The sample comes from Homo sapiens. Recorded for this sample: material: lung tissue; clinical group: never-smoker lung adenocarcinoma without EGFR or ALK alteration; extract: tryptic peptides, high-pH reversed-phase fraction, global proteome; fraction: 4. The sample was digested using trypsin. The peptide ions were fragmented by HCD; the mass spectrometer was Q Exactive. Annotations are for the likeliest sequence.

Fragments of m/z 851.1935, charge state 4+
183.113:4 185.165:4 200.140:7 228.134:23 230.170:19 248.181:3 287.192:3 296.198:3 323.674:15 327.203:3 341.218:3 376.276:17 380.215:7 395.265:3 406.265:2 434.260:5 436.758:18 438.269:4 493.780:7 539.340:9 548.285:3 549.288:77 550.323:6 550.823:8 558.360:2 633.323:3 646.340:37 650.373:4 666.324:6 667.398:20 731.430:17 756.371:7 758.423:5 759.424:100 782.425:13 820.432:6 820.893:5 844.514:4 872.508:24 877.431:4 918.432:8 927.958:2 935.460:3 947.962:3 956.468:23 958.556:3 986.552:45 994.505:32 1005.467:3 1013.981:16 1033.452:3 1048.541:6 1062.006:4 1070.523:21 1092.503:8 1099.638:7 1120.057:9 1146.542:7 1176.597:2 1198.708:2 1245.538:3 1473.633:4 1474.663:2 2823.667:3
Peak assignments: 376.276: y1, 539.340: y2, 667.398: y3, 782.425: y4, 994.505: y6, 633.323: y8++, 287.192: b1, 434.260: b2, 549.288: b3, 646.340: b4, 759.424: b5, 872.508: b6, 986.552: b7, 1099.638: b8, 1198.708: b9, 650.373: y3-NH3, 1092.503: y7-NH3, 406.265: a2, 731.430: a5, 844.514: a6, 958.556: a7, 200.140: internal-LN-CO, 228.134: internal-LN, 327.203: internal-NLV, 341.218: internal-LLN, 438.269: internal-PLLN, 230.170: whole tag
Candidate sequences:
1) [+229.1629]-GFDPLLNLVLDGTIEYM[+15.9949]RDPDDQYK[+229.1629] | highly likely, 90%
Mods: a TMT 6/10/11-plex tag on the N-terminus, oxidation on M17 and a TMT 6/10/11-plex tag on K25 | Formula: C147[13C]8H239N33[15N]2O48S | Mass error: +5.4 ppm | Bonds covered: 15 of 24 | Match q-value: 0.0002 | Protein: U6 snRNA-associated Sm-like protein LSm7 (LSM7, Q9UK45) | Residues: 39-63 | Protein's organism: Homo sapiens | Observed mass: 3400.745 Da